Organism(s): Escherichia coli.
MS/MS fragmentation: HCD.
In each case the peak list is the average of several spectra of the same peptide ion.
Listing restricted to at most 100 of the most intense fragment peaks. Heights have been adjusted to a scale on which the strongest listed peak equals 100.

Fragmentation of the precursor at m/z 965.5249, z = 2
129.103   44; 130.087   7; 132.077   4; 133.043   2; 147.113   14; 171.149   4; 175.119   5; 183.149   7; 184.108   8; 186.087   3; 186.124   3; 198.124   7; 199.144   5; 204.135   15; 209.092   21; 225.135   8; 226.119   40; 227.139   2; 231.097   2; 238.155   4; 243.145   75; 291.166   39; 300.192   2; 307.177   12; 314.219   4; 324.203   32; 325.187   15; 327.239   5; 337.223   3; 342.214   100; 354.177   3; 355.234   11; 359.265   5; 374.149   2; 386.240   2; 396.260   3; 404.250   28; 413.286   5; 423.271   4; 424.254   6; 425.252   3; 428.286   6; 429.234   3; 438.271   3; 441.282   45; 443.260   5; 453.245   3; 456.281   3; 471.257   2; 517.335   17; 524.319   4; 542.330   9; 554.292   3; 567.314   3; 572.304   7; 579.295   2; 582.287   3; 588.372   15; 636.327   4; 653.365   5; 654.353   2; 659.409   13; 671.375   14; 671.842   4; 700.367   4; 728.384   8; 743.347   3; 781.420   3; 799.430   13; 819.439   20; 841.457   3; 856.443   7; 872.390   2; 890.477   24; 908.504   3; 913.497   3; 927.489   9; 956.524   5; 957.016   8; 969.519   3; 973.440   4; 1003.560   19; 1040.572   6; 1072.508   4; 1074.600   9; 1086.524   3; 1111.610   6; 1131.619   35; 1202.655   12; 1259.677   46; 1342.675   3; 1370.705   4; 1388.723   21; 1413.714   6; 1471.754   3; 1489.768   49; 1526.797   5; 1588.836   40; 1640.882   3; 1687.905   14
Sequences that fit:
1. NKVVTEGAGALAC(cam)AALLSGK - high
Modifications: carbamidomethylation on C13 | Calculated mass: 1929.0353 Da | Share of listed intensity explained: 84% | Species: Escherichia coli
Explained peaks: 129.10 is y1-H2O+; 130.09 is y1-NH3+; 133.04 is Imm-C(cam); 147.11 is y1+; 171.15 is internal-VV-CO; 186.09 is internal-GAG; 186.12 is y2-H2O+; 199.14 is internal-VV; 204.14 is y2+; 225.14 is b2-H2O+; 226.12 is b2-NH3+; 231.10 is internal-TE; 243.15 is b2+; 291.17 is y3+; 300.19 is internal-VVT; 314.22 is a3+; 324.20 is b3-H2O+; 325.19 is b3-NH3+; 327.24 is internal-KVV; 342.21 is b3+; 374.15 is internal-AC(cam)AA; 386.24 is y4-H2O+; 404.25 is y4+; 413.29 is a4+; 423.27 is b4-H2O+; 424.25 is b4-NH3+; 425.25 is b4-NH3+ M+1; 428.29 is internal-KVVT; 429.23 is internal-VVTE; 441.28 is b4+; 517.34 is y5+; 524.32 is b5-H2O+; 542.33 is b5+; 588.37 is y6+; 636.33 is b13++; 653.37 is b6-H2O+; 659.41 is y7+; 671.38 is b6+; 671.84 is b14++; 781.42 is b8-H2O+; 799.43 is b8+; 819.44 is y8+; 890.48 is y9+; 908.50 is y19++; 927.49 is b10+; 956.52 is precursor-H2O++; 957.02 is precursor-NH3++; 1003.56 is y10+; 1040.57 is b11+; 1074.60 is y11+; 1111.61 is b12+; 1131.62 is y12+; 1202.66 is y13+; 1259.68 is y14+; 1342.68 is b14+; 1370.71 is y15-H2O+; 1388.72 is y15+; 1413.71 is b15+; 1471.75 is y16-H2O+; 1489.77 is y16+; 1526.80 is b16+; 1588.84 is y17+; 1687.91 is y18+